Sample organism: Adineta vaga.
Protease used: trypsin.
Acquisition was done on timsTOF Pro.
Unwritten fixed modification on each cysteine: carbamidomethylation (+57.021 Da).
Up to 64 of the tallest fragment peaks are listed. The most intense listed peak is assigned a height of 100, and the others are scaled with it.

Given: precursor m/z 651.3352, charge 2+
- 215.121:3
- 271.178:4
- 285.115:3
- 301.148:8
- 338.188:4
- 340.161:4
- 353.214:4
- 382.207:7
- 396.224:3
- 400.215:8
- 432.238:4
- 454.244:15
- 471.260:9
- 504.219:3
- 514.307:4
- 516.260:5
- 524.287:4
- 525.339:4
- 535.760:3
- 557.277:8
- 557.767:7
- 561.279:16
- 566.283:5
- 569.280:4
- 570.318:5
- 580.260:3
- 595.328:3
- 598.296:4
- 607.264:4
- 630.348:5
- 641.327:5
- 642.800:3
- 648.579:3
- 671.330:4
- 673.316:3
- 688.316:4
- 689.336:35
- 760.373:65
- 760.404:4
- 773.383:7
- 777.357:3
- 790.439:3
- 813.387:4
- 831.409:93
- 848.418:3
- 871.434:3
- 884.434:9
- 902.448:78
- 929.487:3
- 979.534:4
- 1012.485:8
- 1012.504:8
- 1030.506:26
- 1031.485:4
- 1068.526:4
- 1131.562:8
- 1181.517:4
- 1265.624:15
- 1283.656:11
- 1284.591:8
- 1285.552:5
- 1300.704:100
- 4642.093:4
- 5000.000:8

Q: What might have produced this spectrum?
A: GLTQAAAQEWAR
Conf.: 0.99

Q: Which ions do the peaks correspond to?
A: b(4)-H2O 382.207, b(4) 400.215, y(3) 432.238, b(5) 471.260, b(6)-H2O 524.287, y(10)-H2O++ 557.277, y(10)-NH3++ 557.767, y(4) 561.279, y(10)++ 566.283, b(7)-H2O 595.328, y(5)-H2O 671.330, y(5) 689.336, y(6) 760.373, y(7) 831.409, y(8)-H2O 884.434, y(8) 902.448, y(9)-H2O 1012.504, y(9) 1030.506, y(10) 1131.562

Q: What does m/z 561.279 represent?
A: The ion y(4) gives the peak at m/z 561.279; it corresponds to the last 4 residues (EWAR), charge 1+.